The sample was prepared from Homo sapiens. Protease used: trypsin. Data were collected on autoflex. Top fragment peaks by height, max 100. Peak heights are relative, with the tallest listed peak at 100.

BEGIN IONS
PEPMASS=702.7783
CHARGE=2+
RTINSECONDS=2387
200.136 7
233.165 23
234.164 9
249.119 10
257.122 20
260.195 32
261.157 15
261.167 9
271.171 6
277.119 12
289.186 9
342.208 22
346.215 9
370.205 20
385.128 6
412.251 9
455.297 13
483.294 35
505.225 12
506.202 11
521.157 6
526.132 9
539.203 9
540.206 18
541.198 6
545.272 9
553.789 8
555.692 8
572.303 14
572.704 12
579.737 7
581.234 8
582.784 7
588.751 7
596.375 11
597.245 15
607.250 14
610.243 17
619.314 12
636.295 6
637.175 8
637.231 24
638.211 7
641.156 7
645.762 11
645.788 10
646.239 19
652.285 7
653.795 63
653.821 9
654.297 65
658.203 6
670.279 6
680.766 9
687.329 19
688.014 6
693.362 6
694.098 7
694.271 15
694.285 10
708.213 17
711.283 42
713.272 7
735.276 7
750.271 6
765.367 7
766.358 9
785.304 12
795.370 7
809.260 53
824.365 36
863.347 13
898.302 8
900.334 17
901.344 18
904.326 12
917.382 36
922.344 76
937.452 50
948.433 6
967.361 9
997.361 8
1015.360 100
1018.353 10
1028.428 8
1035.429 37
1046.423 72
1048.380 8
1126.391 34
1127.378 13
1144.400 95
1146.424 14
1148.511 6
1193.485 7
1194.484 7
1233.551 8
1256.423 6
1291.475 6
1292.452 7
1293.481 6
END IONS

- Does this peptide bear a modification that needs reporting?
  Yes. To be listed: phosphorylation on S7.

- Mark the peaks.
  260.195: y2+, 670.279: y5+, 785.304: y6+, 900.334: y7+, 1015.360: y8+, 1144.400: y9+, 572.704: y9++, 1291.475: y10+, 646.239: y10++, 261.157: b2+, 505.225: b4+, 735.276: b6+, 637.231: b10++, 572.303: y5-H3PO4+, 687.329: y6-H3PO4+, 917.382: y8-H3PO4+, 997.361: y8-H2O+, 1046.423: y9-H3PO4+, 1126.391: y9-H2O+, 1193.485: y10-H3PO4+, 597.245: y10-H3PO4++, 1256.423: b10-NH3+, 233.165: a2+, 653.795: precursor-H3PO4++, 694.271: precursor-NH3++, 277.119: internal-FE, 654.297: precursor-H3PO4++ isotope, 901.344: y7+ isotope, 1194.484: y10-H3PO4+ isotope

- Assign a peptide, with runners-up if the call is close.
  LFEDDDS[Phospho]NEKL
Conf.: very high, 99%
Not ruled out: none